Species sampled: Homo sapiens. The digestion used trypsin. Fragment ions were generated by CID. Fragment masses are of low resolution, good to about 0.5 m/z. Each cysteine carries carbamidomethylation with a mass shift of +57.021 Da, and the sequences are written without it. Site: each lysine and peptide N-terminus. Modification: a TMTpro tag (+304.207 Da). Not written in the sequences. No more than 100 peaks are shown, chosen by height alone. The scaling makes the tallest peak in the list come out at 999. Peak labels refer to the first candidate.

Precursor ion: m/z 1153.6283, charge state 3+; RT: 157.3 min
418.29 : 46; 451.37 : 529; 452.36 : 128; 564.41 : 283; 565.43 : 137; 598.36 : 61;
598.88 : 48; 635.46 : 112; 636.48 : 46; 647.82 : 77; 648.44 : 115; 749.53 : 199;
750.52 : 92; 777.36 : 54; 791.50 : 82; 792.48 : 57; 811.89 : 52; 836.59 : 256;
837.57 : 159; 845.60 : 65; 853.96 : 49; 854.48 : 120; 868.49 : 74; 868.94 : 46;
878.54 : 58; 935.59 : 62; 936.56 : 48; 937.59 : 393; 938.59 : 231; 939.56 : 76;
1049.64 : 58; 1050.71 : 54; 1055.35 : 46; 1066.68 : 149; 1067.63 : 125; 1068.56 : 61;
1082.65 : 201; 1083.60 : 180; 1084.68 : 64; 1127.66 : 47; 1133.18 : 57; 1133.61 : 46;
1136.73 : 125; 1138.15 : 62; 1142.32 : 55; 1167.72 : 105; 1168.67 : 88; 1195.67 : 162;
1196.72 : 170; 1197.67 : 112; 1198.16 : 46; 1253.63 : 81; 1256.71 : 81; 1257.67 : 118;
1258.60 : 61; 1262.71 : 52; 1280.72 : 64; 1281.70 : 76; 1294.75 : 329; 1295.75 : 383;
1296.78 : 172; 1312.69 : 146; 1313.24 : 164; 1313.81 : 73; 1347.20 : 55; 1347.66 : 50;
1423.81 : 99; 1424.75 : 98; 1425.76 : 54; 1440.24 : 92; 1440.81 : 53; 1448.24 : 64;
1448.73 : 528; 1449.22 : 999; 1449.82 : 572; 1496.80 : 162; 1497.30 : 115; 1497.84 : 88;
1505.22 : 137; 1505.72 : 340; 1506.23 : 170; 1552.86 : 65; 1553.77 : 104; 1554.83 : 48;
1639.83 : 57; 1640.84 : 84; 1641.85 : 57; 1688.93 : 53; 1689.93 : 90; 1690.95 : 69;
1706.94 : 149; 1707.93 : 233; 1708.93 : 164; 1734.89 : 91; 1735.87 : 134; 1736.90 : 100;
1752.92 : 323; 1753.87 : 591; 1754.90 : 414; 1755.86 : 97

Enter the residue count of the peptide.
It has 27 residues.

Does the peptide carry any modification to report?
Nope.

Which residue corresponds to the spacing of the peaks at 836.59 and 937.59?
The residue matching the gap of 101.00 is threonine (T), residue mass 101.05.

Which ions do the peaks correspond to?
451.37 y1 +K; 564.41 y2 +L; 635.46 y3 +A; 749.53 y4 +N; 836.59 y5 +S; 937.59 y6 +T; 1066.68 y7 +E; 1167.72 y8 +T; 1280.72 y9 +L; 1496.80 y11 +SE; 1706.94 y13 +PL; 853.96 y13^2; 1449.22 y24^2; 418.29 b1 +L; 791.50 b5; 878.54 b6 +S; 935.59 b7 +G; 1082.65 b8 +F; 1195.67 b9 +L; 1294.75 b10 +V; 1423.81 b11 +E; 1552.86 b12 +E; 1639.83 b13 +S; 1752.92 b14 +L; 1448.73 b25^2; 1505.22 b26^2 +L; 1049.64 y7-NH3; 1688.93 y13-H2O; 1689.93 y13-NH3; 452.36 y1 M+1; 565.43 y2 M+1; 636.48 y3 M+1; 750.52 y4 M+1; 837.57 y5 M+1; 938.59 y6 M+1; 1067.63 y7 M+1; 1168.67 y8 M+1; 1424.75 b11 M+1; 1690.95 y13-NH3 M+1

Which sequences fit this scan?
- LGSTQSGFLVEESLPLSELTETSNALK, very high

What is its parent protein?
Cell division cycle-associated protein 2 (CDCA2, Q69YH5), residues 250 to 276.